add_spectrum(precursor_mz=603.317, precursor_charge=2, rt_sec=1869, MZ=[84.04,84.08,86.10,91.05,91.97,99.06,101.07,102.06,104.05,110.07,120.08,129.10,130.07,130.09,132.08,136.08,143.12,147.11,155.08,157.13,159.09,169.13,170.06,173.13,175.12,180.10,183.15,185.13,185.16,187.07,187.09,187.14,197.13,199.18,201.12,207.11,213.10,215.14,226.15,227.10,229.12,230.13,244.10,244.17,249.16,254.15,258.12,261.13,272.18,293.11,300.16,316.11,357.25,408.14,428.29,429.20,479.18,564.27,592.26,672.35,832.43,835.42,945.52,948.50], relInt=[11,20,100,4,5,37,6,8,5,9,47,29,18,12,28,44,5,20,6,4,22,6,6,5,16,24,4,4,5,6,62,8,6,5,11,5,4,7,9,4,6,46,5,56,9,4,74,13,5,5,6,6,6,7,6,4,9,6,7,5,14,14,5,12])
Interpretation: AWLYEDAIPK (probable, 95%)
Modified residues: none | Backbone bonds with an ion: 7 of 9 | Neutral mass: 1204.619 Da | Stretches of unproven order: A1-W2, E5-D6
Fragment matches:
y1	147.11
y2	244.17
y3	357.25
y4	428.29
y6	672.35
y7	835.42
y8	948.50
b2	258.12
y1-18	129.10
y1-17	130.09
y2-18	226.15
a2	230.13
int(AI-28)	157.13
int(AI)	185.13
int(DA)	187.07
int(YE)	293.11
int(DAI)	300.16
int(EDA)	316.11
int(YED)	408.14
int(EDAI)	429.20
int(YEDA)	479.18
imm(E-18)	84.04
imm(K-17)	84.08
imm(L/I)	86.10
imm(E)	102.06
imm(Y)	136.08
imm(W)	159.09

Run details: Protease used: trypsin. Note that the data were acquired on Q Exactive with HCD fragmentation.